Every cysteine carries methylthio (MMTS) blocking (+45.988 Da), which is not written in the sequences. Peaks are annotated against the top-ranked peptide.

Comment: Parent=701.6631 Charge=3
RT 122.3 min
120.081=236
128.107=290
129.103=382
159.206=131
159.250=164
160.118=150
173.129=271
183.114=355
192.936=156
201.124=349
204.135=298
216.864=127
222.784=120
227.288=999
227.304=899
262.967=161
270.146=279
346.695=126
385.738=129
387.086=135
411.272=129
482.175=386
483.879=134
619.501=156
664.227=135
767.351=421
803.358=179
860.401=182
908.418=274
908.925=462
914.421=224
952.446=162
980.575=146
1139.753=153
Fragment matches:
  204.135 y2
  482.175 y4
  767.351 y7
  914.421 y8
  908.418 y16 2+
  201.124 b2
  129.103 y1-H2O
  183.114 b2-H2O
  270.146 b3-H2O
  173.129 a2
  120.081 imm F
  908.925 y16 2+ isotope
Best candidate: VTSPGEEFDKVFTAICEGK
Probability correct: 90%
PTMs: only the fixed ones
Precursor neutral mass: 2101.967 Da
Order not shown by the fragments: V1-T2, P4-V11, T13-I15, C16-E17, G18-K19

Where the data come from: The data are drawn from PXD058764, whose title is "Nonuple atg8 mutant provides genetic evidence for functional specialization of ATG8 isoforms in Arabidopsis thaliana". Sample source (organism): Arabidopsis thaliana. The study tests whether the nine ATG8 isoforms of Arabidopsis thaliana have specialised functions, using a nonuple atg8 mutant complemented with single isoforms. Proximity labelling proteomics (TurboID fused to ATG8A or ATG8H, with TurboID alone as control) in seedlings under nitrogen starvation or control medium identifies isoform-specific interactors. The sample: strain: Col-0; material: seedlings, 7-day-old; extract: streptavidin pull-down of biotinylated proteins, on-bead trypsin digest. Digestion of the proteins employed trypsin. For these measurements the instrument was Orbitrap Exploris 480 and fragmentation was done by HCD.